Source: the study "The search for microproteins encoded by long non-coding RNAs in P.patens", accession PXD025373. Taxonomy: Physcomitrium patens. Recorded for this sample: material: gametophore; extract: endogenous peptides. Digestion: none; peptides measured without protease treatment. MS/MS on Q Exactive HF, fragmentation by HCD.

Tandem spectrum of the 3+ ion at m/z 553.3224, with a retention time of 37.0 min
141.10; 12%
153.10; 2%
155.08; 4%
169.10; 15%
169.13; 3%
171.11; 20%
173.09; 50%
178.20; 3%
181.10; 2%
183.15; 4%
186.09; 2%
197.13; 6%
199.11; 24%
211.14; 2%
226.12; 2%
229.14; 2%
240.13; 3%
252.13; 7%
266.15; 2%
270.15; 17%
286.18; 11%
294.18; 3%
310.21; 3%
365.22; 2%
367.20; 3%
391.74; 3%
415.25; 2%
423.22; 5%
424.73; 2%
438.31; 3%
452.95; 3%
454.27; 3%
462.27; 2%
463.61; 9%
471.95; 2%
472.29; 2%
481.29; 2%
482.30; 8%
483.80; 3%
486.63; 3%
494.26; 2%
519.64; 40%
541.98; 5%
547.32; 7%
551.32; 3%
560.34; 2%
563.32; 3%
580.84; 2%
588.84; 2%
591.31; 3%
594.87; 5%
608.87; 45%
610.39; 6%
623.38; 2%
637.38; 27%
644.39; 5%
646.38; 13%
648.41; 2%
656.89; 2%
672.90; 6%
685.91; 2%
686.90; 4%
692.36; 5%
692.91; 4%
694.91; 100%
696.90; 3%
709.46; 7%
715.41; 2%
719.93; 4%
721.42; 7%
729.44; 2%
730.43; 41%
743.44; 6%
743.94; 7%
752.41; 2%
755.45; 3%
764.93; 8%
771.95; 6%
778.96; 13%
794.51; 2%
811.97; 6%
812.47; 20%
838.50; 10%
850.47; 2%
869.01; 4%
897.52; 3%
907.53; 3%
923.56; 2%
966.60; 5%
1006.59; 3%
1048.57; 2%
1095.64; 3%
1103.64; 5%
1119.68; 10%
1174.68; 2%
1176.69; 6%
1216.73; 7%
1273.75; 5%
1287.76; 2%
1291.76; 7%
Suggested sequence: TPAPPVEKEVKPVIGP
Estimated probability: 99%
Alternative assignments: -
Theoretical neutral mass: 1656.9451 Da; Precursor mass error: +0.2 ppm; Bond coverage: 13 of 15; Species: Physcomitrium patens; Measured neutral mass: 1656.945 Da; Residues whose order the peaks leave open: P5-V6, P12-V13
Peak labels:
694.91  y(13)++
173.09  y(2)
730.43  y(14)++
519.64  y(15)+++
637.38  y(12)-H2O++
199.11  b(2)
171.11  a(2)
270.15  b(3)
169.10  internal PA
646.38  y(12)++
778.96  y(15)++
141.10  internal PA-CO
286.18  y(3)
838.50  y(8)
463.61  y(13)+++
482.30  y(5)
721.42  y(14)-H2O++
1291.76  y(12)
252.13  b(3)-H2O
709.46  y(7)
743.94  b(14)++ iso1
547.32  precursor-H2O+++
743.44  b(14)++
610.39  y(6)
771.95  b(15)++
1176.69  y(11)-H2O
197.13  internal PV
1273.75  y(12)-H2O
692.36  b(7)
423.22  internal PPVE
966.60  y(9)
686.90  b(13)++
155.08  y(2)-H2O
563.32  b(6)
483.80  y(9)++
454.27  internal PVEK
438.31  internal KPVI
169.13  internal PV-CO
367.20  b(4)
310.21  internal PVI
551.32  internal PPVEK
1095.64  y(10)
591.31  internal PAPPVE
294.18  internal PPV
1048.57  b(10)
181.10  b(2)-H2O
266.15  internal PAP
462.27  internal PAPPV
685.91  y(13)-H2O++
365.22  internal APPV